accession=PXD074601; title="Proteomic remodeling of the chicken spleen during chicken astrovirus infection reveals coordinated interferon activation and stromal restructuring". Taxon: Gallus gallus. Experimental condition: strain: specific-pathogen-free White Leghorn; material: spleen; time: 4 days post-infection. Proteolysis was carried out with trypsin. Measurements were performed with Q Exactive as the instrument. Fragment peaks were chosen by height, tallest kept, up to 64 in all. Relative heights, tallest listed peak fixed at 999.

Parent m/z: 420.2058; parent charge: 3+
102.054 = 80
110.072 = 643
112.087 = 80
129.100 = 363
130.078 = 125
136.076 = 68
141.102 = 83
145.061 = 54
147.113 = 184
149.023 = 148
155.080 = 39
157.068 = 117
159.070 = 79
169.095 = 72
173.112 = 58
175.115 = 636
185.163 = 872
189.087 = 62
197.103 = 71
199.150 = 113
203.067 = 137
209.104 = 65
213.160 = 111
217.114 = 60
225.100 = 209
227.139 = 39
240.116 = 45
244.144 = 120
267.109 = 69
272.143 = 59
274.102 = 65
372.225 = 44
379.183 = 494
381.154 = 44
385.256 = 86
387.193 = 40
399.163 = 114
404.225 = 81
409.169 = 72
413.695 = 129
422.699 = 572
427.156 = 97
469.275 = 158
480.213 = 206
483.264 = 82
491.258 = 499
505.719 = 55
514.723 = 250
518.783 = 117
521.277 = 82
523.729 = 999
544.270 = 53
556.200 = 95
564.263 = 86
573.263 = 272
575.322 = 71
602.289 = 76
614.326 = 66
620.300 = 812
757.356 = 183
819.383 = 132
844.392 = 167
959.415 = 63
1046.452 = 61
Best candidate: LVSDSHESTQR [99%]
Modifications: none
Formula: C50H83N17O21
Calculated mass: 1257.5949 Da
Bonds covered: 8 of 10
Taxon: Gallus gallus
Observed mass: 1257.596 Da
Residues the ladder does not order: T9-R11
Assignments:
y(9)^2+ 523.729
a(2) 185.163
y(5) 620.300
imm H 110.072
y(7)^2+ 422.699
y(4) 491.258
y(6)^2+ 379.183
y(10)^2+ 573.263
y(9)-H2O^2+ 514.723
SH internal 225.100
y(8)^2+ 480.213
y(6) 757.356
y(7) 844.392
SD internal 203.067
y(7)-H2O^2+ 413.695
b(2) 213.160
SDSH internal 427.156
y(10)-H2O^2+ 564.263
y(3) 404.225
imm E 102.054
imm R-NH3 112.087
y(5)-H2O 602.289
SH-CO internal 197.103
HE internal 267.109
y(8) 959.415
ST internal 189.087
y(9) 1046.452